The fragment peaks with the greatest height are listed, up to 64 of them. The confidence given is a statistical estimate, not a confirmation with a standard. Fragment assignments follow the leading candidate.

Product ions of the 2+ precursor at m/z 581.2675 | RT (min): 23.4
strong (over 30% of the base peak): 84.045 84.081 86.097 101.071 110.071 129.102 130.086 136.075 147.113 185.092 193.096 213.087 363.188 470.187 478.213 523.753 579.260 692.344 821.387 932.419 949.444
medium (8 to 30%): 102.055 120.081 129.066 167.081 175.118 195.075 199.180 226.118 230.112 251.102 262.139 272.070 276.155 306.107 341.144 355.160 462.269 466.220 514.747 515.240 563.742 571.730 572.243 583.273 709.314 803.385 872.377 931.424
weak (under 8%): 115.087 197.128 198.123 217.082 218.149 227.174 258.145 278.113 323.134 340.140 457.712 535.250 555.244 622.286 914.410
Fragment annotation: 147.11 (y1), 276.16 (y2), 363.19 (y3), 478.21 (y4), 579.26 (y5), 692.34 (y6), 821.39 (y7), 949.44 (y8), 523.75 (y9^2), 213.09 (b2), 341.14 (b3), 470.19 (b4), 583.27 (b5), 129.10 (y1-18), 130.09 (y1-17), 258.15 (y2-18), 932.42 (y8-17), 466.22 (y8-18^2), 514.75 (y9-18^2), 515.24 (y9-17^2), 195.08 (b2-18), 323.13 (b3-18), 185.09 (a2), 198.12 (internal PQ-28), 217.08 (internal TD), 226.12 (internal PQ), 355.16 (internal PQE), 84.05 (imm(E-18)), 84.08 (imm(K-17)), 86.10 (imm(L/I)), 101.07 (imm(Q)), 102.06 (imm(E))
Suggested sequence: DPQELTDSEK
Confidence: 0.99
Error: +0.6 ppm
Matched intensity: 73%
Backbone bonds with an ion: 9 of 9
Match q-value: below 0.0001
Measured neutral mass: 1160.520 Da
Stretches of unproven order: none

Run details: Species of origin: Nasonia vitripennis. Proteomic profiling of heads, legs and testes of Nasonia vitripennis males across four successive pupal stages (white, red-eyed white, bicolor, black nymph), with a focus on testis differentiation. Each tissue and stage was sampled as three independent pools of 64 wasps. Protein cleavage by trypsin. Instrument: Q Exactive HF.